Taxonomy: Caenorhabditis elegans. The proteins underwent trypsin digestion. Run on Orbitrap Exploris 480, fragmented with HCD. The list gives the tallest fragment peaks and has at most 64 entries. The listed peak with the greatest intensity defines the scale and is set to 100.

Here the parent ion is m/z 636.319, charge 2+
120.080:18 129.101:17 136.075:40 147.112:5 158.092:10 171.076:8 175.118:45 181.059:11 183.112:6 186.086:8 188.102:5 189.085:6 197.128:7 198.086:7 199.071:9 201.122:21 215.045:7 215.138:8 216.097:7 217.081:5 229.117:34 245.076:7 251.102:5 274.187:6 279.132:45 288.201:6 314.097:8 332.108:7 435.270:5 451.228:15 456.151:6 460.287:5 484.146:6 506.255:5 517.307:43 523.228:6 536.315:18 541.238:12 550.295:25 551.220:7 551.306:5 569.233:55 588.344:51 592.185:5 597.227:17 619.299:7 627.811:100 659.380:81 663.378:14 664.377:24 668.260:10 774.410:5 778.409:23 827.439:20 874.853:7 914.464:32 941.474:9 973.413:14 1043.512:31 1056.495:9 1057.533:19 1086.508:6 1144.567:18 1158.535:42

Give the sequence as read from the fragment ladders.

The neutral mass is 1270.623 Da for the 2+ precursor at m/z 636.319.

y series, read from the C-terminus, starting from water plus a proton (19.018):
y1 175.118: +156.100 = R
y2 288.201: +113.083 = L/I
y3 435.270: +147.069 = F
y4 536.315: +101.045 = T
y5 664.377: +128.062 = Q
y6 827.439: +163.062 = Y
y7 914.464: +87.025 = S
y8 1043.512: +129.048 = E
y9 1158.535: +115.023 = D
MH+ - last y ion: 113.10 = L/I

The matched sequence, IDESYQTFLR, has a theoretical mass of 1270.619 Da. The masses do not tell L from I, so that choice is not read from the ladders.

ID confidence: 0.99
Labelled peaks: 175.12 is y1; 288.20 is y2; 435.27 is y3; 536.32 is y4; 664.38 is y5; 827.44 is y6; 914.46 is y7; 1043.51 is y8; 1158.54 is y9; 229.12 is b2; 158.09 is y1-NH3; 201.12 is a2; 314.10 is internal DES-H2O; 332.11 is internal DES; 120.08 is F immonium; 136.08 is Y immonium